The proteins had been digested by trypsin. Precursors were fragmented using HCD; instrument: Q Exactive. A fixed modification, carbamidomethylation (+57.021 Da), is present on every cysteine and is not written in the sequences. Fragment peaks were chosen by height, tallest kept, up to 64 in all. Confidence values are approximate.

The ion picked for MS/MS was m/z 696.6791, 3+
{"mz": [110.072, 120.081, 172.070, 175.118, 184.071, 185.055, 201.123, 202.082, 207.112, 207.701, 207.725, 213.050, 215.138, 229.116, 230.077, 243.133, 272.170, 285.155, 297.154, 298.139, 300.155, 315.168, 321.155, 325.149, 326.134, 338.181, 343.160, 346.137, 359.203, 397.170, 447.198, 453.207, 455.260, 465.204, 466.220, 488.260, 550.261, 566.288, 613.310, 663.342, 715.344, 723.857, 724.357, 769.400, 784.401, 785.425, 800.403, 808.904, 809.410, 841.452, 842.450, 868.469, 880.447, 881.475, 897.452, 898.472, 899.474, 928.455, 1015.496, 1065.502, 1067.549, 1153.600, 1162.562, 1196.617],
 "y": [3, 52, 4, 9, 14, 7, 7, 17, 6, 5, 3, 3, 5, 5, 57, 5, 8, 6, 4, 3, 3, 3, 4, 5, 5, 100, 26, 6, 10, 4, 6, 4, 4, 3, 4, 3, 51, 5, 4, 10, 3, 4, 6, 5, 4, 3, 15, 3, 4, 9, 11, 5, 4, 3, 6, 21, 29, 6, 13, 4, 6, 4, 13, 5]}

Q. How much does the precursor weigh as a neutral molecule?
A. It comes to 2087.015 Da, via (m/z − 1.00728) × 3.

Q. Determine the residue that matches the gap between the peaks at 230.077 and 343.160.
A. Observed difference: 113.083. Matching residue: leucine or isoleucine (L/I). Residue mass: 113.084.

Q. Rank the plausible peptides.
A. NDIEGLGNLFSQHIPDYR (high)

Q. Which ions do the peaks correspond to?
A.
- y2, 338.181
- b2, 230.077
- Imm-F, 120.081
- y4, 550.261
- b3, 343.160
- a2, 202.082
- y6, 800.403
- y9, 1162.562
- y8, 1015.496
- y5, 663.342
- y1, 175.118
- internal DI-CO, 201.123
- y12++ iso1, 724.357
- y7, 928.455
- internal LGN, 285.155
- b3-H2O, 325.149
- b3-NH3, 326.134
- internal IE-CO, 215.138
- internal DI, 229.116
- internal IE, 243.133
- b15-H2O++, 809.410
- y12++, 723.857
- y3, 453.207
- internal GN, 172.070
- y2-NH3, 321.155
- b2-NH3, 213.050
- internal IEG, 300.155
- y14++, 808.904
- y12-NH3++, 715.344
- a3, 315.168
- Imm-H, 110.072

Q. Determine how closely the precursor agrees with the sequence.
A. Taking 696.6763 as the calculated m/z, the error equals +3.9 ppm.

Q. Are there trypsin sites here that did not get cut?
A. Missed cleavages: none.